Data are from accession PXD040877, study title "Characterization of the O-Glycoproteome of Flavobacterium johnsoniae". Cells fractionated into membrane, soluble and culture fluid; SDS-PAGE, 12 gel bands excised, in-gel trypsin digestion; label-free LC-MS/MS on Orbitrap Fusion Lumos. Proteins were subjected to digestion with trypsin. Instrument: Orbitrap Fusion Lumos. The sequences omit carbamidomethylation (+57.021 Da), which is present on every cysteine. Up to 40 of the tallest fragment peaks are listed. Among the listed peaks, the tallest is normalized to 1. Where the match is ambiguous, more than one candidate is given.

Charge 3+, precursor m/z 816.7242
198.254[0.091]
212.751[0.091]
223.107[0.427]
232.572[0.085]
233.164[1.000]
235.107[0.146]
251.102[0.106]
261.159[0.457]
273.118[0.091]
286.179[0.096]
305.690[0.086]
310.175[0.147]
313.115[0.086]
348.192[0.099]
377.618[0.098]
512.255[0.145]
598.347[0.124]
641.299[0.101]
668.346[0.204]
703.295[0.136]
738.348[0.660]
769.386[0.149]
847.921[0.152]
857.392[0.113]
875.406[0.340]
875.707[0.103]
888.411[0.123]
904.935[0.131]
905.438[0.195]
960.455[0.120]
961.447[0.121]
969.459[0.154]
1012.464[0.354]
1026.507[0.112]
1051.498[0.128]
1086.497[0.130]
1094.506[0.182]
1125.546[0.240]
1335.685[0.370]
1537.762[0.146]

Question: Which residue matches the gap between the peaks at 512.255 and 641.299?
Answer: The spacing of 129.044 matches glutamate (E), whose residue mass is 129.043.

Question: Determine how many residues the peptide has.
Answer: It has 21 residues.

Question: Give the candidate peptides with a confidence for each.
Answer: {"IFSYENSASNPLIHHPEMAYK": "high"}

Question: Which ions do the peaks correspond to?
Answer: 310.175 = y2, 512.255 = y4, 641.299 = y5, 738.348 = y6, 875.406 = y7, 1012.464 = y8, 1125.546 = y9, 1335.685 = y11, 668.346 = y11++, 847.921 = y15++, 904.935 = y16++, 969.459 = y17++, 1094.506 = y19++, 261.159 = b2, 348.192 = b3, 857.392 = y7-H2O, 960.455 = b17-NH3++, 233.164 = a2, 223.107 = internal-SY-CO, 235.107 = internal-FS, 251.102 = internal-SY, 273.118 = internal-NSA, 598.347 = internal-PLIHH, 905.438 = y16++ isotope

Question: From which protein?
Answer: Multicopper oxidase, type 3 (Fjoh_0192, A5FNJ2), residues 543 to 563.